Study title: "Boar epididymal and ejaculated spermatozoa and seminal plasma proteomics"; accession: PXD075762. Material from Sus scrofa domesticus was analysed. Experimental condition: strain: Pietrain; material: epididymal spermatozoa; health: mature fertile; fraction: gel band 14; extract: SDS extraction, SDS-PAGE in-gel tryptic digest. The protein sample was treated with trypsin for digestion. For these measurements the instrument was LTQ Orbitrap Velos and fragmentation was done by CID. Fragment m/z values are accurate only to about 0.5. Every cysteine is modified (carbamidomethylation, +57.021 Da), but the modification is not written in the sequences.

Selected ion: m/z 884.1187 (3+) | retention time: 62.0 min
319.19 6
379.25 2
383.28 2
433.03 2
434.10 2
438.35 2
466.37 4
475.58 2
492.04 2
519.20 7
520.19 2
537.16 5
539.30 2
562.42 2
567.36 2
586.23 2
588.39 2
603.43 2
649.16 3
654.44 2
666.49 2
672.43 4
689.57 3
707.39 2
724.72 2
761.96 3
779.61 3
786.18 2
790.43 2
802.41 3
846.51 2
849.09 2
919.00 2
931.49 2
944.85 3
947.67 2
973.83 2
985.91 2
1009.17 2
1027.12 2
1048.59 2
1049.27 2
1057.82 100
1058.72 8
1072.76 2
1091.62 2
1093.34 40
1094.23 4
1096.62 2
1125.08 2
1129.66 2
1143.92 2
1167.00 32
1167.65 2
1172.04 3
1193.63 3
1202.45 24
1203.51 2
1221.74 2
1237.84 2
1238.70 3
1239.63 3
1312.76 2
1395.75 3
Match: SCAFAPADVTSEKDVQAALTLAKEK 0.99
Modified residues: only the fixed ones
Chemical formula: C114H188N30O40S
Theoretical neutral mass: 2649.3320 Da
Precursor mass error: +0.9 ppm
Matched intensity: 63%
Backbone bonds with an ion: 8 of 24
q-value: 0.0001
Source protein: 3-hydroxyacyl-CoA dehydrogenase type-2 (HSD17B10, A0A8D1WB63)
Taxon: Sus scrofa
Stretches of unproven order: S1-C2, A7-V15, A17-L19, T20-K25
Annotation: b3+ (319.19) | b4+ (466.37) | y6-NH3+ (672.43) | y6+ (689.57) | y9+ (944.85) | y19++ (1009.17) | y20++ (1057.82) | y10+ (1072.76) | y21++ (1093.34) | y22++ (1167.00) | y23++ (1202.45)